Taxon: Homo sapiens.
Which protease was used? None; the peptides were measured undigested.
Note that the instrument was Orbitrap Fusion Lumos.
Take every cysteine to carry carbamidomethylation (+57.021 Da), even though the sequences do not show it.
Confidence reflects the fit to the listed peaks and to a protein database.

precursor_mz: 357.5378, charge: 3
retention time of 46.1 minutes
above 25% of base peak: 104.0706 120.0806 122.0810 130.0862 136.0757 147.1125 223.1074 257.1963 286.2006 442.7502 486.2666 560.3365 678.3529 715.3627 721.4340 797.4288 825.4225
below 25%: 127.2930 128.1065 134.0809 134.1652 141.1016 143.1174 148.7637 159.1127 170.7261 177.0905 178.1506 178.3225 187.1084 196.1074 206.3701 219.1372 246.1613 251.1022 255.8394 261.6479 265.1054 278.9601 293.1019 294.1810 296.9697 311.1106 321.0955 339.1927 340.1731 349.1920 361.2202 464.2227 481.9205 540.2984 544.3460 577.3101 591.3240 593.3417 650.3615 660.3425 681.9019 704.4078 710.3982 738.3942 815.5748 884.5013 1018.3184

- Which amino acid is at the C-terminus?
  That is lysine (K).

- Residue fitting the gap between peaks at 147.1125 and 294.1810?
  The peaks are 147.0685 apart, matching phenylalanine (F) with residue mass 147.0684.

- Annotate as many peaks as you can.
  147.1125 y_1 +K
294.1810 y_2 +F
721.4340 y_6
361.2202 y_6++
884.5013 y_7 +Y
442.7502 y_7++
486.2666 y_8++ +S
187.1084 b_2 +VS
130.0862 y_1-NH3
704.4078 y_6-NH3
159.1127 a_2
464.2227 int(SYGR)
120.0806 immonium F
136.0757 immonium Y

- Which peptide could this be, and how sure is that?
  VSYGRLTFK
P(correct): 0.99